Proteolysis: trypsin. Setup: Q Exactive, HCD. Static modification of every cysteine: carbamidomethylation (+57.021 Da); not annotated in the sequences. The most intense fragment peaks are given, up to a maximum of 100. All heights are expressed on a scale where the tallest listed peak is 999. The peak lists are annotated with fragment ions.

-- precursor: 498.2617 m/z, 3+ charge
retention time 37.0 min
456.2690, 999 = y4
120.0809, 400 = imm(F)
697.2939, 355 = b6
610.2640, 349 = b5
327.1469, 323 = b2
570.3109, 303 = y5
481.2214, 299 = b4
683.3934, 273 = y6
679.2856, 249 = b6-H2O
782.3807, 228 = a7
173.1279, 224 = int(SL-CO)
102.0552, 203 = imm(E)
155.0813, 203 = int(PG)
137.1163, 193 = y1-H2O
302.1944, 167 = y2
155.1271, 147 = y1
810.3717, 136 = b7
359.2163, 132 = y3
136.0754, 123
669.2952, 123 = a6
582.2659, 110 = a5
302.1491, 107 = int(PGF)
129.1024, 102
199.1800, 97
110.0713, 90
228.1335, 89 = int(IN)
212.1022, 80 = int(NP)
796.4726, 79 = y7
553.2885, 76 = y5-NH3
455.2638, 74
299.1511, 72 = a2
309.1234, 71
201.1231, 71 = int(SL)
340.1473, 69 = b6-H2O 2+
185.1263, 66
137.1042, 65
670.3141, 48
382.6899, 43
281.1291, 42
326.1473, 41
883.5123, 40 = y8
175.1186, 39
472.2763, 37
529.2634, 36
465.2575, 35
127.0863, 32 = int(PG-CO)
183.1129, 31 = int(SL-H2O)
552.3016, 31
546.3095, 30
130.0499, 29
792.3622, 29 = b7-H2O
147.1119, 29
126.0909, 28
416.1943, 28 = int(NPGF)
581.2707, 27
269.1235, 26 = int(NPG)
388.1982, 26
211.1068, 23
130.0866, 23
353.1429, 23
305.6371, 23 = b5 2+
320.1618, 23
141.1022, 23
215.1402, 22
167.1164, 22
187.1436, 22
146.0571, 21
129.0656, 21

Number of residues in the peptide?
The peptide is 13 residues long.

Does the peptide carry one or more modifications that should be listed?
Yes, report a heavy SILAC label on R1 and a heavy SILAC label on K13.

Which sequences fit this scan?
{"R[Label:13C(6)15N(4)]CPGESLINPGFK[Label:13C(6)15N(2)]": "near certain, 99%"}

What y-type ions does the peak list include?
y1, y2, y3, y4, y5, y6, y7 and y8.